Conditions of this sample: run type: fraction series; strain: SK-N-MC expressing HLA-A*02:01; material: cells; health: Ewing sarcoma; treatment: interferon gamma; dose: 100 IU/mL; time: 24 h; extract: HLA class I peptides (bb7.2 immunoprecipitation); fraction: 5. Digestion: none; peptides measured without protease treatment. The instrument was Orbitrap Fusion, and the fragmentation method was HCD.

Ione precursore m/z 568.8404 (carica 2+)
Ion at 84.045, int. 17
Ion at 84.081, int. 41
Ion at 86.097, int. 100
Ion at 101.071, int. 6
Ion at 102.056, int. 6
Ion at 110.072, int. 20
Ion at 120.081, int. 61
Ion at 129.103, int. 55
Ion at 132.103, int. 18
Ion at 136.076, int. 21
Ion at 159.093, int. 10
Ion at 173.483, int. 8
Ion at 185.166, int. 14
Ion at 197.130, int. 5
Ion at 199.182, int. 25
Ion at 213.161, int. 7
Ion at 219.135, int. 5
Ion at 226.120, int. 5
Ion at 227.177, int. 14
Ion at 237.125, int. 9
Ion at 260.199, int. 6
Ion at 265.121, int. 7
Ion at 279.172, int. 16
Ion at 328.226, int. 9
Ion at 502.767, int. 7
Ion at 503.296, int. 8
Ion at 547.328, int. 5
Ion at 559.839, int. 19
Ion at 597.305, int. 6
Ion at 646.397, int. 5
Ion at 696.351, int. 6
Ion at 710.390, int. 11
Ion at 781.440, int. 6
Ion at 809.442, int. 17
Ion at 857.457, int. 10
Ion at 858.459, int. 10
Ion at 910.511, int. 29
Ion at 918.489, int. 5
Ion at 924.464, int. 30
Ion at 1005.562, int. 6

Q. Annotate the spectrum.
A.
132.103,y1 +L
260.199,y2 +K
547.328,y4 +TW
646.397,y5 +V
910.511,y7 +TY
227.177,b2 +IL
328.226,b3 +T
503.296,b8(2+)
199.182,a2
559.839,precursor-18(2+)
237.125,int TY-28
265.121,int TY
84.081,imm K-17
86.097,imm L/I
136.076,imm Y
159.093,imm W

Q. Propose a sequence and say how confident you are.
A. ILTYVTWKL
Probability: 99%

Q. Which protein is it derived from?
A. L-lactate dehydrogenase B chain (LDHB, P07195), residues 143 to 151.

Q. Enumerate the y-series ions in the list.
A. y1, y2, y4, y5 and y7.

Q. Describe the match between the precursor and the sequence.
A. theoretical_mz=568.8393; error=+1.9 ppm.

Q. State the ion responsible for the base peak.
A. m/z 86.097, ion imm L/I, the immonium ion of leucine or isoleucine.